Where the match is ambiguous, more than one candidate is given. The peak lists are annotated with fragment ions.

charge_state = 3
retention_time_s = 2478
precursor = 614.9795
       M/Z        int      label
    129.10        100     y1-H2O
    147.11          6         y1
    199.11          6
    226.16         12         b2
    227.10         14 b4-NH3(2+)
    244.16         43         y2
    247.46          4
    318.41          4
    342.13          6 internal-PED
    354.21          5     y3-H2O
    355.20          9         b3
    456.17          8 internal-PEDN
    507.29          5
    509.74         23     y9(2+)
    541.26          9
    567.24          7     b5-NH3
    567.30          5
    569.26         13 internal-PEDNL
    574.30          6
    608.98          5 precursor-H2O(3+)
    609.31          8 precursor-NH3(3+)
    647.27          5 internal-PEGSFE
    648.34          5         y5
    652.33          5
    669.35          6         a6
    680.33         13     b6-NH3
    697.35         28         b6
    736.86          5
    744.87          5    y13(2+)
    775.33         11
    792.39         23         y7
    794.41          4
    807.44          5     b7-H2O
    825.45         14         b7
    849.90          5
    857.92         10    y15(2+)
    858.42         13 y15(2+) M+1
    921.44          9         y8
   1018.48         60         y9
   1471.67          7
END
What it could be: {"KPEDNLKPEGSFEQPK": "99%"}
Calculated mass: 1841.9159 Da | Intensity explained: 86% | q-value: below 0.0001 | Taxon: Trichoplusia ni | Observed mass: 1841.917 Da

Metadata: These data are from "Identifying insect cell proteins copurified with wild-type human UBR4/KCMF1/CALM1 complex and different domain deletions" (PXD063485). organism=Trichoplusia ni. Conditions of this sample: strain: High Five cells; material: purified recombinant human UBR4/KCMF1/CALM1 complex with copurified insect proteins; extract: HisTrap affinity and size-exclusion purification. Digestion: trypsin. Spectra were recorded on Orbitrap Exploris 480 using HCD fragmentation.